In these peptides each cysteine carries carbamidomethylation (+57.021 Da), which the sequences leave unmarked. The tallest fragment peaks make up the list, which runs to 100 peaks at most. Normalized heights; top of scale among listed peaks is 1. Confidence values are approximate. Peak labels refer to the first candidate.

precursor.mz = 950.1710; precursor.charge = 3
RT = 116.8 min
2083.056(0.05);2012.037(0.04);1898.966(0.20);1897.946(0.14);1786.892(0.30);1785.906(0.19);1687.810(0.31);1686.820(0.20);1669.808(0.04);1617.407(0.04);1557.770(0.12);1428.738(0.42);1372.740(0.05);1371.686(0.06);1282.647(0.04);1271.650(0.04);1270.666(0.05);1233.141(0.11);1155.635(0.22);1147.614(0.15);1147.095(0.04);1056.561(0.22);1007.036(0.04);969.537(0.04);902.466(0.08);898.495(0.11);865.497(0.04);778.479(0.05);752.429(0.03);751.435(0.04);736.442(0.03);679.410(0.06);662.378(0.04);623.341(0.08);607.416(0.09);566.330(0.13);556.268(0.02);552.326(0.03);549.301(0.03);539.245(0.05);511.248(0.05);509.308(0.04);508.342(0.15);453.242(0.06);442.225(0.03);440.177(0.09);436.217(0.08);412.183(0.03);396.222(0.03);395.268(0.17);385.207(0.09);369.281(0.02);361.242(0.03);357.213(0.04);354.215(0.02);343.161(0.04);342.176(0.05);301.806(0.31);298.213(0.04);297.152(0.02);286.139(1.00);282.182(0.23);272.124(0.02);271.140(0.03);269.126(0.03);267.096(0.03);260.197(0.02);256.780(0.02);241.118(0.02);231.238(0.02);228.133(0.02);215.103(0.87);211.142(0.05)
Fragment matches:
286.139 → b3
215.103 → b2
1428.738 → y13
1687.810 → y15 iso1
282.182 → internal PIA
1056.561 → y9
1155.635 → y10
1686.820 → y15
1898.966 → y17
1785.906 → y16
1557.770 → y14
898.495 → y7
607.416 → internal PIAILV
385.207 → b4
623.341 → y5
2083.056 → y19
539.245 → b6-NH3
211.142 → internal PI
1270.666 → y11
342.176 → internal AVGN
1669.808 → y15-NH3
969.537 → y8
2012.037 → y18
298.213 → internal IAI
357.213 → a4
751.435 → y6
396.222 → internal NPIA
442.225 → b5
361.242 → y3
271.140 → internal VGN
556.268 → b6
260.197 → y2
228.133 → internal AVG
Top candidate: DVAVGNPIAILVEEGTDVSAFKDFTLK (confidence 0.99)
Mods: none; Intensity explained: 65%; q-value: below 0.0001; Source protein: Acetyltransferase component of pyruvate dehydrogenase complex (SMACR_09047, A0A8S8ZK53); Observed mass: 2847.491 Da

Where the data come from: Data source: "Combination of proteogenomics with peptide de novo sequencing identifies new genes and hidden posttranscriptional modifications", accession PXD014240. Material from Sordaria macrospora was analysed. Recorded for this sample: strain: R19027 (wild type); genotype: wild type; genome: PRJNA391581; material: mycelium; time: 7 days; medium: BMM liquid medium; method: trypsin digestion, pH 8. Protein digestion was performed with trypsin.